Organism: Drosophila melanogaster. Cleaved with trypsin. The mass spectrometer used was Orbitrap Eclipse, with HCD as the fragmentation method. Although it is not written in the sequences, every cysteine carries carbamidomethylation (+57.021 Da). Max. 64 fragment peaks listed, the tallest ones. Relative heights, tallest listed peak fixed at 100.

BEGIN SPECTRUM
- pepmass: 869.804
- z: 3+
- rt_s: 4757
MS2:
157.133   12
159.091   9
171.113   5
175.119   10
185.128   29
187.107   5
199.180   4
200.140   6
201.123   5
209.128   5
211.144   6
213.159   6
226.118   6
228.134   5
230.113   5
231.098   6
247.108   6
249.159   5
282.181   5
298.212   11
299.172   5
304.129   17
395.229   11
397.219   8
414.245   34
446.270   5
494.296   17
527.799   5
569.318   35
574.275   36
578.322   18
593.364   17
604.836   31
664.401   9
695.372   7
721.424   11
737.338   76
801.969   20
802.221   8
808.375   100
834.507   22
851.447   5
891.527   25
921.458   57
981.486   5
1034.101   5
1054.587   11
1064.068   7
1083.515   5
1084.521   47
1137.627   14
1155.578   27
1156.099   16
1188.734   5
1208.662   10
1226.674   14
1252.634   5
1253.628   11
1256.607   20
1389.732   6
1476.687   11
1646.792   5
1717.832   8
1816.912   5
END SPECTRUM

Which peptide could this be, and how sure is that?
1) ALIPPTVVVAGLGYTAYLAYCPAAR (99%)

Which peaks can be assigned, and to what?
- a2, 157.13
- int(VA), 171.11
- y1, 175.12
- b2, 185.13
- int(TV), 201.12
- int(IP), 211.14
- int(VAG), 228.13
- b3, 298.21
- int(AGLG), 299.17
- int(PPTV), 395.23
- y4-NH3, 397.22
- y4, 414.25
- int(PPTVV), 494.30
- y5, 574.28
- b6, 593.36
- y6, 737.34
- y7, 808.38
- y8, 921.46
- y9, 1084.52
- b13, 1188.73
- y11, 1256.61
- y13, 1476.69
- y15, 1646.79
- y16, 1717.83
- y17, 1816.91

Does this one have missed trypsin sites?
No, none.